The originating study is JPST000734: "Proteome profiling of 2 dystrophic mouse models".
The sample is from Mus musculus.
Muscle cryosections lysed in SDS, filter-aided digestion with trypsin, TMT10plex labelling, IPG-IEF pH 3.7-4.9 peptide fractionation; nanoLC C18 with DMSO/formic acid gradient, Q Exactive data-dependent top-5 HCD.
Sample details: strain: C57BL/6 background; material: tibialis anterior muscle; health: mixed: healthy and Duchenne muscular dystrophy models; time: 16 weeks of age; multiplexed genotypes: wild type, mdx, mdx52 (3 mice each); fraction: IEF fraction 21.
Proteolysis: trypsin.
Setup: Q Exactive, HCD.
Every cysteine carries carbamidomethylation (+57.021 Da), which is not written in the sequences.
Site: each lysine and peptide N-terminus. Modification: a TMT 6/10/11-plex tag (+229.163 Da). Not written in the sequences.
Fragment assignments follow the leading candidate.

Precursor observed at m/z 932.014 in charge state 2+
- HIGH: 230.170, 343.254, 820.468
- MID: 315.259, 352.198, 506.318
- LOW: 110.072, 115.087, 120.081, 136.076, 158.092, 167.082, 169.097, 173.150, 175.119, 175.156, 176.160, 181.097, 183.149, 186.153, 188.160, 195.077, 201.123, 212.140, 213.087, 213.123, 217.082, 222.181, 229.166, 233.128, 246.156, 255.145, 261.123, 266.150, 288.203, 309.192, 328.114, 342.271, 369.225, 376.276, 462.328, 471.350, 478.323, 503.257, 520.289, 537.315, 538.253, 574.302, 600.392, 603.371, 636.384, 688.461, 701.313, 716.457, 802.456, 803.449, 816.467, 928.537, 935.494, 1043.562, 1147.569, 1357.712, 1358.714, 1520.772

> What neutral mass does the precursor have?
(m/z − 1.00728) × 2 = 1862.013 Da.

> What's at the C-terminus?
R = arginine.

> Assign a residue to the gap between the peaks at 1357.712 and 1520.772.
Here the gap is 163.060, a match for tyrosine (Y) with its residue mass of 163.063.

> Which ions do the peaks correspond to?
y1 +R at 175.119; y3 +PP at 369.225; y5 +PA at 537.315; y6 +V at 636.384; y8 +PS at 820.468; y9 +D at 935.494; y11 +PD at 1147.569; y13 +PL at 1357.712; y14 +Y at 1520.772; b1 +I at 343.254; b2 +Y at 506.318; b3 +P at 603.371; b4 +L at 716.457; b6 +PD at 928.537; b7 +D at 1043.562; y1-NH3 at 158.092; y2-NH3 at 255.145; y3-NH3 at 352.198; y5-NH3 at 520.289; y8-H2O at 802.456; y8-NH3 at 803.449; a1 at 315.259; a2 at 478.323; a4 at 688.461; PA internal at 169.097; PD internal at 213.087; YP-CO internal at 233.128; YP internal at 261.123; PAP internal at 266.150; PDD internal at 328.114; PLPDD internal at 538.253; imm. Y at 136.076; whole tag at 230.170; y13 iso1 at 1358.714

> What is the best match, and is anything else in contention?
IYPLPDDPSVPAPPR
Confidence: high

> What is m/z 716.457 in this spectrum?
The ion b4 accounts for m/z 716.457: the first 4 residues (IYPL), charge 1+.

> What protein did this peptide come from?
Myoferlin (Myof, Q69ZN7), residues 1513 to 1527.

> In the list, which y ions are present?
y1, y3, y5, y6, y8, y9, y11, y13 and y14.

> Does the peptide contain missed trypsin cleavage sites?
Count: 0.